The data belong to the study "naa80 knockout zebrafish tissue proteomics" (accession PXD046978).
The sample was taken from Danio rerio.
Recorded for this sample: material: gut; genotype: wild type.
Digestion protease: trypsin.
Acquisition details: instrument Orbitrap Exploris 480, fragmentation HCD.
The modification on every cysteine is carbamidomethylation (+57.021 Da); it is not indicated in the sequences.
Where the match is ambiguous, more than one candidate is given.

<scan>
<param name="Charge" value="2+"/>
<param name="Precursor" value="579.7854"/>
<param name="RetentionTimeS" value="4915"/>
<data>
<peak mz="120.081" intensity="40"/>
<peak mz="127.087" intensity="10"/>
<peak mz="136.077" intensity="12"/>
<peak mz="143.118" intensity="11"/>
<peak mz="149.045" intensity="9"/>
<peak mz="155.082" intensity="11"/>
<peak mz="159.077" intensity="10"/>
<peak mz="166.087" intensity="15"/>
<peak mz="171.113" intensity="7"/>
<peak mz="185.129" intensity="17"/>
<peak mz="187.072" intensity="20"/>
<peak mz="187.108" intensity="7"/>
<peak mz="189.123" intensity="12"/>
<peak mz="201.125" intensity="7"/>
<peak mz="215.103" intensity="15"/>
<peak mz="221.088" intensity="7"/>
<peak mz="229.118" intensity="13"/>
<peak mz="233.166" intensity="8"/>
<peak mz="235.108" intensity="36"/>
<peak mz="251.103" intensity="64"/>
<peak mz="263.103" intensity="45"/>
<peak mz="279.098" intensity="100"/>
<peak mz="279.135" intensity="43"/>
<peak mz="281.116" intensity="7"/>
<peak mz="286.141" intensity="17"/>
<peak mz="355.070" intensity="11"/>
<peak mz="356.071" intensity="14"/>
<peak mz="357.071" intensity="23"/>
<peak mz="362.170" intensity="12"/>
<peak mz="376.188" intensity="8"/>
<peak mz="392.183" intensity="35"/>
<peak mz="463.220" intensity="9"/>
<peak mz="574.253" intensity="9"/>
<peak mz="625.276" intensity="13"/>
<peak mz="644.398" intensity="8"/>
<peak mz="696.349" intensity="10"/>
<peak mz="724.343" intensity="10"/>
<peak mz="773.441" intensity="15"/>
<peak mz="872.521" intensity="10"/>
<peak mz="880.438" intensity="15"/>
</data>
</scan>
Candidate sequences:
1. LDAMHGVVGPY [0.65]
Explained peaks: y2 (279.135); b9 (880.438); b6 (625.276); b2 (229.118); imm. Y (136.077); b7 (724.343); a7 (696.349); a2 (201.125)